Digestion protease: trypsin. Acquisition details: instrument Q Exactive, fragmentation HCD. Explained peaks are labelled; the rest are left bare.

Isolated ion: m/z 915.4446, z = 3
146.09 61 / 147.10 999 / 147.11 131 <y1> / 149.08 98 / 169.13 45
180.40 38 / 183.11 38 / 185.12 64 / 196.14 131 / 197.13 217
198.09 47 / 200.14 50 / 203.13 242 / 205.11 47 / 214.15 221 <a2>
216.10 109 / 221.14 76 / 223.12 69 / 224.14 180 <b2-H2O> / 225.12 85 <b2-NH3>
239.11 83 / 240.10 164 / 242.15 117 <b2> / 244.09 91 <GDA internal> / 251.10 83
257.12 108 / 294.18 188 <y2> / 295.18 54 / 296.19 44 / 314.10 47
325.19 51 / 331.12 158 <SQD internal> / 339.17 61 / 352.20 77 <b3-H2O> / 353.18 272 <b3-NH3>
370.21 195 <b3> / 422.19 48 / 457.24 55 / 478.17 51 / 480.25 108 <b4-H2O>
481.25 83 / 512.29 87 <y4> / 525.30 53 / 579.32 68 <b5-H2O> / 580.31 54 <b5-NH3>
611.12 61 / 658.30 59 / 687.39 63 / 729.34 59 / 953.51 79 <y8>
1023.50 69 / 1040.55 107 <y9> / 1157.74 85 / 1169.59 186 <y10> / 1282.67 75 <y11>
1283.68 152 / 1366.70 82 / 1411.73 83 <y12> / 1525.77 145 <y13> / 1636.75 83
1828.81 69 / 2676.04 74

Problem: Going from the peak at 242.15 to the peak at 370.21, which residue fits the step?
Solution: Taking the difference yields 128.06, in agreement with glutamine (Q), residue mass 128.06.

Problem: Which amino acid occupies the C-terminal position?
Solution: K, that is, lysine.

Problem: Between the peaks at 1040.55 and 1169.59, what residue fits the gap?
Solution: Difference 129.04, in line with glutamate (E) (residue mass 129.04).

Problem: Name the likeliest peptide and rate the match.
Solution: QLQQVSQDYENEIESLRGDAFFK
Probability correct: 99%

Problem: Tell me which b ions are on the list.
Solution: b2 and b3.